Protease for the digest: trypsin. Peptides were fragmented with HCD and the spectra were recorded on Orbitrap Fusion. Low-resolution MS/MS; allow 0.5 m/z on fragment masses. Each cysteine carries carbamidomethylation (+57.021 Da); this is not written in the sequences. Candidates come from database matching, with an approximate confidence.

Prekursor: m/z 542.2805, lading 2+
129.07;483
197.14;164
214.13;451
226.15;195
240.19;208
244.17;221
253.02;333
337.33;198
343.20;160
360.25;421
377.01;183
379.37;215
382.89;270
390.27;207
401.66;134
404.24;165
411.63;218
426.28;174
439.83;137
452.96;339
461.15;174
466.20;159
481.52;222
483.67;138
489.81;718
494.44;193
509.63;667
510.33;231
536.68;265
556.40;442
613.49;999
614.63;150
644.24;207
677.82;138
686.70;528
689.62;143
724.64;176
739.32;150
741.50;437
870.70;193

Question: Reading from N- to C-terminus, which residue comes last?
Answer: It is arginine (R).

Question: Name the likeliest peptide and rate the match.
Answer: VNEQGPVQGR (very high, 99%)

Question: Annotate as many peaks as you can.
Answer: 360.25: y3, 556.40: y5, 613.49: y6, 741.50: y7, 214.13: b2, 343.20: b3, 197.14: b2-NH3, 510.33: b5-H2O, 614.63: y6+i

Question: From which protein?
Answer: Nucleoside-diphosphate sugar epimerase (TK0001_5078, A0A2N9AWH9), residues 9 to 18.

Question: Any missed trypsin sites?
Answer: No missed cleavages.

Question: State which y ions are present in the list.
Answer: y3, y5, y6 and y7.